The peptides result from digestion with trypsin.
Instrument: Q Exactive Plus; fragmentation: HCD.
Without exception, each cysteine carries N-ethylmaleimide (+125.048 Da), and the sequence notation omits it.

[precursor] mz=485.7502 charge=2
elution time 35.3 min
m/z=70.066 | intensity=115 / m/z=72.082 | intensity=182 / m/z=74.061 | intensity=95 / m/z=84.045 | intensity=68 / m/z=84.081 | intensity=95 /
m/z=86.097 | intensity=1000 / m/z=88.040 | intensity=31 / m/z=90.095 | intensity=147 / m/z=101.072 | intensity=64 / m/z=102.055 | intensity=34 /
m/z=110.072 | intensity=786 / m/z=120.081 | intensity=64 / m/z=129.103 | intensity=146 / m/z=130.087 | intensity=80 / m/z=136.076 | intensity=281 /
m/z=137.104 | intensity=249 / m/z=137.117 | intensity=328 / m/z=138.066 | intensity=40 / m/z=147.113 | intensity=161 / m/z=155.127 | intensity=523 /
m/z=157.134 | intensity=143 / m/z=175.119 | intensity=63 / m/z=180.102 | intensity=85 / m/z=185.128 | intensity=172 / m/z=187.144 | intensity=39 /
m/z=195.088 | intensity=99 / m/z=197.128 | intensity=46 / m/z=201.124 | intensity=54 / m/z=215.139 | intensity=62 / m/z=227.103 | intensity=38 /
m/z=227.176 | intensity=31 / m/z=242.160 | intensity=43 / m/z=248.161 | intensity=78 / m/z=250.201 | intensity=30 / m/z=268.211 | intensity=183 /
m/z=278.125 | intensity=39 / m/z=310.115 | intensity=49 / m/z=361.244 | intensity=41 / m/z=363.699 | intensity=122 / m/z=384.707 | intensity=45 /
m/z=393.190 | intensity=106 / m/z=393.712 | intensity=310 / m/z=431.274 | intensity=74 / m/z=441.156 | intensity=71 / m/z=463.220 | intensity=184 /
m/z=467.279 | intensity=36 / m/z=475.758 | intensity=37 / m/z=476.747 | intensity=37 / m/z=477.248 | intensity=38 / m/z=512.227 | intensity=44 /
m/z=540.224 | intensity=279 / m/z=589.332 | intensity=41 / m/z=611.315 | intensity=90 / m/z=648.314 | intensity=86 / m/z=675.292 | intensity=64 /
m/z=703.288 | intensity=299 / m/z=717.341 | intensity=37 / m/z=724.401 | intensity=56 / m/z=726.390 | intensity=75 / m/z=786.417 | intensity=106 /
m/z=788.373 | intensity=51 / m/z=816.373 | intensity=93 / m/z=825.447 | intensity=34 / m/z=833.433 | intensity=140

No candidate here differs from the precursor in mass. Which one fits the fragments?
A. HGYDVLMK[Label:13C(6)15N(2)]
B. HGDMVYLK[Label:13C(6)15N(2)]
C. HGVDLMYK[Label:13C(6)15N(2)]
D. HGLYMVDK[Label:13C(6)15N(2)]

B
Match counts for b and y ions: 4 for A, 10 for B, 4 for C and 4 for D.

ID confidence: confident, 99%
Annotation:
155.127 → y1
268.211 → y2
431.274 → y3
833.433 → y7
195.088 → b2
310.115 → b3
441.156 → b4
540.224 → b5
703.288 → b6
816.373 → b7
137.117 → y1-H2O
250.201 → y2-H2O
512.227 → a5
675.292 → a6
788.373 → a7
476.747 → parent-H2O^2
72.082 → immonium V
86.097 → immonium L/I
88.040 → immonium D
110.072 → immonium H
136.076 → immonium Y
477.248 → parent-H2O^2 M+1